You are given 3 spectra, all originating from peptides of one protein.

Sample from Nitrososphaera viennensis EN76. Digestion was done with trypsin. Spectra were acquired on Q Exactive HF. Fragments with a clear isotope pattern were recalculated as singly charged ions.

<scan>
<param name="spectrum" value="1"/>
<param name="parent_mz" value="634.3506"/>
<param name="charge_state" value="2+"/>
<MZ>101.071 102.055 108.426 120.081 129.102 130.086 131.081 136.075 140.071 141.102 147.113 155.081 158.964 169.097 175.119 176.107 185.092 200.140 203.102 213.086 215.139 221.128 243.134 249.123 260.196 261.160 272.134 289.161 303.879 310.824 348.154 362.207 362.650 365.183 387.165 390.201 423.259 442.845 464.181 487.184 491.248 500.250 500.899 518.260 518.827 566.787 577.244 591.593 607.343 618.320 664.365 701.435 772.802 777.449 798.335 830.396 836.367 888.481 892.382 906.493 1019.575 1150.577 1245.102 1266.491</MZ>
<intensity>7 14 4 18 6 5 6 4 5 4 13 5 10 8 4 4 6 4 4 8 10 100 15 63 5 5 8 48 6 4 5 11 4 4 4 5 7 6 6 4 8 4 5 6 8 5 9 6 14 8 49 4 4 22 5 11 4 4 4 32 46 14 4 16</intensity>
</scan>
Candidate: TFLELGPSYIK, 99%
What each peak is: a2 = 221.128; b2 = 249.123; y6 = 664.365; y9 = 1019.575; y8 = 906.493; y7 = 777.449; immonium F = 120.081; int. LE = 243.134; immonium E = 102.055; y5 = 607.343; y1 = 147.113; b3 = 362.207; int. LE-CO = 215.139; b4 = 491.248; y3 = 423.259; int. PS = 185.092; y1-H2O = 129.102; int. PSY = 348.154; int. GP = 155.081; y1-NH3 = 130.086; int. FL = 261.160; int. FLE = 390.201; y2 = 260.196; y8-H2O = 888.481; immonium Y = 136.075

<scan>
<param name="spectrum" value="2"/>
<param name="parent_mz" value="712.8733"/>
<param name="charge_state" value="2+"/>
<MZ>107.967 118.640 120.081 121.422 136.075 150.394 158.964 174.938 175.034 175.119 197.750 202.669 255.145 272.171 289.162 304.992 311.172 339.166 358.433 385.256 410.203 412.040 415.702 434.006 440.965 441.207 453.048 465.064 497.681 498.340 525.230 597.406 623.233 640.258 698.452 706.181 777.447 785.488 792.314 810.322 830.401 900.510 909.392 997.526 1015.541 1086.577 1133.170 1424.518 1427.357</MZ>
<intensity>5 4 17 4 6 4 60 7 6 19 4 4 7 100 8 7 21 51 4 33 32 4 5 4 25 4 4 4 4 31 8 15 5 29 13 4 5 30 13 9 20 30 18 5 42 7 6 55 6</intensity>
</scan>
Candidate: [Gln->pyro-Glu]-QNLADDSTVLIPR, 99%
What each peak is: y2 = 272.171; b3 = 339.166; y9 = 1015.541; y3 = 385.256; b4 = 410.203; y4 = 498.340; y7 = 785.488; y8 = 900.510; b6 = 640.258; a3 = 311.172; y1 = 175.119; b9-H2O = 909.392; y5 = 597.406; y6 = 698.452; b8-H2O = 810.322; b5 = 525.230; y2-NH3 = 255.145; y10 = 1086.577; b6-NH3 = 623.233; y9-H2O = 997.526

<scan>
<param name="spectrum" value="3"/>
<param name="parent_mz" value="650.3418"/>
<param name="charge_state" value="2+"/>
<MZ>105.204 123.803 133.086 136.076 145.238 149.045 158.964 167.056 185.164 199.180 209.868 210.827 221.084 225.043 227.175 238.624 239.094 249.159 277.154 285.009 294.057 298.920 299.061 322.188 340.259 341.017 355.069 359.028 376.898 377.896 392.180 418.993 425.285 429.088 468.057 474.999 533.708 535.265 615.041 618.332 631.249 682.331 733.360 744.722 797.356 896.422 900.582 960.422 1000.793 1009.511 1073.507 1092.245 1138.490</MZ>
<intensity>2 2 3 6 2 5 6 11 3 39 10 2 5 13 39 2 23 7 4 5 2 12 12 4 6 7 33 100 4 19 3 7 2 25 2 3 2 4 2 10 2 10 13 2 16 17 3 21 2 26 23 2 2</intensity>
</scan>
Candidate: IILYDFGM[Oxidation]VGR, 99%
What each peak is: b2 = 227.175; a2 = 199.180; y9-CH4SO = 1009.511; y9 = 1073.507; y8 = 960.422; y8-CH4SO = 896.422; y7 = 797.356; y7-CH4SO = 733.360; y6-CH4SO = 618.332; y6 = 682.331; immonium Y = 136.076; b3 = 340.259; y5 = 535.265; int. LYD = 392.180

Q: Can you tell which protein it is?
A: ABC-1 domain-containing protein (NVIE_027970, A0A060HKN0).

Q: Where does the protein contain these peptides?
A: TFLELGPSYIK (81-91), QNLADDSTVLIPR (236-248), IILYDFGMVGR (320-330).

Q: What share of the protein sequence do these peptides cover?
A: The protein has 548 residues and they cover 35 of them (6%).